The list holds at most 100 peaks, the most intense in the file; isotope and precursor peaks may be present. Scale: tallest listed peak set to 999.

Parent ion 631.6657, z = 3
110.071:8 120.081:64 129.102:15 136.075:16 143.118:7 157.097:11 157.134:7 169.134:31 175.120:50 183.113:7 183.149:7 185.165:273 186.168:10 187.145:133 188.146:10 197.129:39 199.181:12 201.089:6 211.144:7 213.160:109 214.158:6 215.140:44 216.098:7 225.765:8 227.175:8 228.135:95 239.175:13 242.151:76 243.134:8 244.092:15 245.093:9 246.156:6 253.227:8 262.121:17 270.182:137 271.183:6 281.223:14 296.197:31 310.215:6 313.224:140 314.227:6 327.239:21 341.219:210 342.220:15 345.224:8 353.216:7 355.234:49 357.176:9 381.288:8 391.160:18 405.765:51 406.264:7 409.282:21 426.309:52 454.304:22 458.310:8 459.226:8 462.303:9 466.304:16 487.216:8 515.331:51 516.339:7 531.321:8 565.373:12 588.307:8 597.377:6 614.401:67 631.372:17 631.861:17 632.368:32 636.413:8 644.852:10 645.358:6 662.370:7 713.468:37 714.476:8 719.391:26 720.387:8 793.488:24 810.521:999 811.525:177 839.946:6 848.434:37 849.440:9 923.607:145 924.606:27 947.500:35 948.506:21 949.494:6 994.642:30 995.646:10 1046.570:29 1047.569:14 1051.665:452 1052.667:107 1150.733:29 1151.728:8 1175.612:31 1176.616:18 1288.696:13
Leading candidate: TLFNELEVVEGMKLDR
Estimated confidence: 90%
Lower-ranked matches: n/a
Molecular formula: C83H137N21O27S
Theoretical neutral mass: 1891.9713 Da
Matched intensity: 13%
Bonds covered: 10 of 15
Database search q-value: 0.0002
Order not fixed by the main ion series: T1-L2, F3-E5, K13-D15
Marked peaks: 175.120: y1, 531.321: y4, 662.370: y5, 719.391: y6, 848.434: y7, 947.500: y8, 1046.570: y9, 1175.612: y10, 588.307: y10 2+, 1288.696: y11, 644.852: y11 2+, 215.140: b2, 197.129: b2-H2O, 459.226: b4-NH3, 187.145: a2, 120.081: immonium F, 188.146: a2 isotope, 645.358: y11 2+ isotope, 849.440: y7 isotope, 948.506: y8 isotope, 1047.569: y9 isotope, 1176.616: y10 isotope
Likely interfering peptide: IVGALPVVGLVAR (2+), giving 213.160: b2, 246.156: y2, 270.182: b3, 341.219: b4, 345.224: y3, 454.304: b5, 458.310: y4, 515.331: y5, 614.401: y6, 713.468: y7, 810.521: y8, 923.607: y9, 994.642: y10, 1051.665: y11, 1150.733: y12

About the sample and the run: The enzyme used for digestion was trypsin. Ions fragmented via HCD.